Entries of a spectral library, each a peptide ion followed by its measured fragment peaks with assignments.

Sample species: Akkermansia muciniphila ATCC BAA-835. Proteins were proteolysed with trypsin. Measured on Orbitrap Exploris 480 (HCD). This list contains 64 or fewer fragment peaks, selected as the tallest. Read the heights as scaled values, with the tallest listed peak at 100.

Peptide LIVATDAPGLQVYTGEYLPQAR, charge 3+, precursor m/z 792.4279
101.071 24 = imm Q | 102.055 19 = imm E
104.053 17 | 110.071 32
120.081 77 | 129.102 53
136.076 60 = imm Y | 175.119 25 = y1
187.144 15 | 199.181 47 = a2
227.176 52 = b2 | 228.134 18 = QV internal
326.243 20 = b3 | 358.213 12
396.225 26 = PGLQ internal | 411.246 14
430.232 19 | 454.241 13 = y4-NH3
457.218 11 | 471.268 100 = y4
495.291 15 = PGLQV internal | 505.253 12
514.812 21 | 558.326 13
584.354 34 = y5 | 599.305 60 = y10++
623.257 13 | 666.384 12 = b7-H2O
684.392 23 = b7 | 712.397 36
736.344 43 | 747.416 44 = y6
776.371 16 | 818.482 13
820.460 14 = b9-H2O | 837.444 14 = y15-H2O++
838.470 16 = b9 | 841.434 24
846.442 17 = y15++ | 853.444 12
876.454 22 = y7 | 883.415 34
888.461 13 | 928.468 59
931.440 11 | 933.481 84 = y8
945.478 12 | 951.553 12 = b10
1005.504 14 | 1012.452 26
1028.615 61 | 1030.637 12
1034.528 71 = y9 | 1046.522 12
1075.539 36 | 1079.617 19 = b11
1141.495 17 | 1197.592 60 = y10
1198.571 32 | 1199.528 11
1233.602 16 | 1281.566 11
1296.662 19 = y11 | 1299.567 14
P(correct): 0.99

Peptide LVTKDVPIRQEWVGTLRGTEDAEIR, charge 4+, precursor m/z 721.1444
110.071 7 | 120.081 6
129.102 30 | 175.119 10 = y1
185.165 45 = a2 | 213.160 19 = b2
214.119 9 | 230.150 12 = TK internal
288.203 24 = y2 | 412.722 4
473.217 6 | 488.283 11 = y4
557.332 6 = b5 | 615.808 6
642.842 6 = y22++++ | 643.093 6 = y22++++ 13C
651.329 7 | 659.344 7 = y12++
661.363 5 | 663.386 8
663.715 25 | 663.854 4
664.372 6 | 668.110 21 = y23++++
668.357 31 = y23++++ 13C | 668.600 18
668.838 5 | 676.379 10
692.879 9 = y24++++ | 693.125 15 = y24++++ 13C
693.383 15 | 710.386 5 = y18+++
711.889 4 | 716.645 10 = p-H2O++++
716.893 19 = p-NH3++++ | 717.141 14 = p-NH3++++ 13C
717.386 7 = p-NH3++++ 13C2 | 717.632 5 = p-NH3++++ 13C3
742.727 25 = y19+++ | 775.751 37 = y20+++
801.914 6 = y14++ | 814.096 58 = y21+++
815.077 13 | 824.441 53
840.466 7 | 856.794 24 = y22+++
865.464 8 = b23+++ | 865.792 15 = b23+++ 13C
884.804 6 | 889.506 5
889.988 6 | 890.474 100 = y23+++
891.790 5 | 923.491 7 = y24+++
962.486 4 | 971.509 24
983.527 5 | 995.067 9
1077.056 4 | 1077.534 4
1102.552 7 | 1159.573 19
1191.608 7 | 1230.602 7
P(correct): 0.99

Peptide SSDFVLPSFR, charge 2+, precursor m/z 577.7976
101.071 2 | 102.055 5
104.053 4 | 110.071 8
120.081 22 = imm F | 129.066 5
129.102 11 | 136.076 3
141.103 2 | 147.076 12 = a2
147.113 2 | 157.061 8 = b2-H2O
169.097 2 | 169.134 2
175.072 11 = b2 | 175.119 9 = y1
183.150 2 | 185.165 2 = VL-CO internal
213.160 2 = VL internal | 219.149 4 = FV-CO internal
230.150 2 | 233.164 3
235.108 14 = SF internal | 247.144 5 = FV internal
261.161 2 | 263.103 10 = DF internal
272.088 25 = b3-H2O | 290.098 38 = b3
305.161 2 = y2-NH3 | 318.181 2
344.146 3 | 350.136 4 = SDF internal
362.170 6 = DFV internal | 389.168 2
391.156 2 | 392.139 2
403.191 2 | 409.169 18 = a4
419.155 3 = b4-H2O | 437.167 17 = b4
449.203 2 = SDFV internal | 462.248 2
488.261 2 = y4-H2O | 489.246 11 = y4-NH3
490.233 5 | 491.216 3
497.764 4 | 500.213 2
506.272 100 = y4 | 508.240 7 = a5
518.226 4 = b5-H2O | 536.234 8 = b5
537.775 2 | 546.291 16
549.349 2 | 601.344 3 = y5-H2O
602.330 3 = y5-NH3 | 603.321 2
611.809 3 | 619.356 95 = y5
709.865 2 | 718.424 65 = y6
865.494 28 = y7 | 980.520 23 = y8
P(correct): 0.99